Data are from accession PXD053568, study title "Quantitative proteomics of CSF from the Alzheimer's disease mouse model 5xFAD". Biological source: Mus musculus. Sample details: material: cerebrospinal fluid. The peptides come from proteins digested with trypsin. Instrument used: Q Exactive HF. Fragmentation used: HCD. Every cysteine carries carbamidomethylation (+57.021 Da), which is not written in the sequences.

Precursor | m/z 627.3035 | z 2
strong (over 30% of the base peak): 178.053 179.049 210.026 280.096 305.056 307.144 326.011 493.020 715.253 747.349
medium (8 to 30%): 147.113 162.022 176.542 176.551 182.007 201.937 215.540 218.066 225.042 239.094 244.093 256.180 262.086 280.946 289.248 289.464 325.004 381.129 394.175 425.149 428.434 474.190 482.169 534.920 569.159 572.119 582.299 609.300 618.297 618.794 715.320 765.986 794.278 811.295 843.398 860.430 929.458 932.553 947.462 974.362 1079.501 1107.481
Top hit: RVCTTELSCK (secure, 99%)
Modified residues: only the fixed ones | Formula: C49H88N16O18S2 | Calculated monoisotopic mass: 1252.5904 Da | Mass error: +1.6 ppm | Bonds covered: 6 of 9 | Source protein: Proteoglycan 4 (megakaryocyte stimulating factor, articular superficial zone protein) (Prg4, E0CZ58)
Peak labels:
b6 747.349
y2 307.144
b8 947.462
y3 394.175
y1 147.113
b7 860.430
parent-NH3(2+) 618.794
b5 618.297
b8-H2O 929.458
b7-NH3 843.398
b2 256.180